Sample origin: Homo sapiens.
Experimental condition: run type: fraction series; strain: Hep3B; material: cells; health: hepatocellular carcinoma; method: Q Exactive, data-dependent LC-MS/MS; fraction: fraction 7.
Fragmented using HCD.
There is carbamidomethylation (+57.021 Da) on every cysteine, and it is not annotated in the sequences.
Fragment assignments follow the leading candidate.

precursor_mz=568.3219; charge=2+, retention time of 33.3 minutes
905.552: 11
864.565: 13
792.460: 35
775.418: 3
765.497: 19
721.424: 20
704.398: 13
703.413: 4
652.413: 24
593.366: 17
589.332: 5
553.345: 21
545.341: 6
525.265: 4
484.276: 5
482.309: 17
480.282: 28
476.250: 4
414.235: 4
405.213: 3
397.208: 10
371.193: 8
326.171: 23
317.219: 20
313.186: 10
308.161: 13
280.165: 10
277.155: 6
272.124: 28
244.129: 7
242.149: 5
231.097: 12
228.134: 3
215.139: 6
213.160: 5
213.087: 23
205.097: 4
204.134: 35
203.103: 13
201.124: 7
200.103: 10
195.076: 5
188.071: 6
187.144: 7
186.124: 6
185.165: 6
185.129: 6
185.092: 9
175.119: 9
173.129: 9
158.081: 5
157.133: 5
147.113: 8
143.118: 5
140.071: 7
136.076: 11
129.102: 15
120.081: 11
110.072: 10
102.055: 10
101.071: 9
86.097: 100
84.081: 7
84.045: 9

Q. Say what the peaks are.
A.
84.045,imm(E-H2O)
84.081,imm(K-NH3)
86.097,imm(L/I)
101.071,imm(Q)
102.055,a1
129.102,y1-H2O
136.076,imm(Y)
147.113,y1
157.133,int. LA-CO
185.129,int. LA
186.124,y2-H2O
187.144,int. TL-CO
200.103,int. AQ
203.103,a2
204.134,y2
213.087,b2-H2O
215.139,int. TL
231.097,b2
242.149,int. QI
277.155,int. IY
313.186,int. LAQ
317.219,y3
326.171,b3-H2O
397.208,b4-H2O
405.213,int. QIY
414.235,int. TLAQ
476.250,int. AQIY
480.282,y4
525.265,b5-H2O
593.366,y5
704.398,y6-NH3
721.424,y6
792.460,y7
905.552,y8

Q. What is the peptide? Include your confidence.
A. {"ETLAQIYLGK": "confident"}